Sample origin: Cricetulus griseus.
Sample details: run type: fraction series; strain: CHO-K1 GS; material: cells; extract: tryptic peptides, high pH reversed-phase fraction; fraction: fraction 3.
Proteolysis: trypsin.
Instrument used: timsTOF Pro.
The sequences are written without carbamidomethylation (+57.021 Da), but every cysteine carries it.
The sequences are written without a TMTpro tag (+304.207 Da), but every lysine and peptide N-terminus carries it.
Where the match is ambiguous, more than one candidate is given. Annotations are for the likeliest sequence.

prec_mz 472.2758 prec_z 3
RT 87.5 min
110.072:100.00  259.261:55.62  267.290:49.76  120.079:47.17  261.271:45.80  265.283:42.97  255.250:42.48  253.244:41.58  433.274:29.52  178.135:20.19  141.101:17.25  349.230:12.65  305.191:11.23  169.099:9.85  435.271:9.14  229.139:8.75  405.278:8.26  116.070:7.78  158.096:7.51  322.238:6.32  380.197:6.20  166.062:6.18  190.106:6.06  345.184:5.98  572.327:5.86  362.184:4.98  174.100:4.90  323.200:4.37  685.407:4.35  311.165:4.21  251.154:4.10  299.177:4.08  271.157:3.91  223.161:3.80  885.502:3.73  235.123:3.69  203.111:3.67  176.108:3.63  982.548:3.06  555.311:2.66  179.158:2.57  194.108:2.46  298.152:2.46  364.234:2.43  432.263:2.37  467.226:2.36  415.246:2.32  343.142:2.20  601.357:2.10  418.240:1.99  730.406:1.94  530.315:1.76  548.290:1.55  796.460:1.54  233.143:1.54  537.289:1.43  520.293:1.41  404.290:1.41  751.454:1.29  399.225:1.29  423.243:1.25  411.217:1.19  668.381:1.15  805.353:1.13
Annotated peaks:
- 435.271: y3+ +LFR
- 572.327: y4+ +H
- 685.407: y5+ +L
- 885.502: y7+ +AE
- 982.548: y8+ +P
- 433.274: b1+ +Q
- 601.357: b3+ +PA
- 730.406: b4+ +E
- 418.240: y3-NH3+
- 555.311: y4-NH3+
- 668.381: y5-NH3+
- 796.460: y6-H2O+
- 399.225: y6-NH3++
- 405.278: a1+
- 364.234: internal LHL
- 110.072: H immonium
- 120.079: F immonium
Proposed sequence: QPAELHLFR
Probability correct: 0.98
PTMs: only the fixed ones
Mass error: +0.2 ppm
Matched intensity: 32%
Bonds covered: 6 of 8
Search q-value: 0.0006
Organism: Cricetulus griseus
Observed mass: 1413.806 Da
Order not shown by the fragments: L7-R9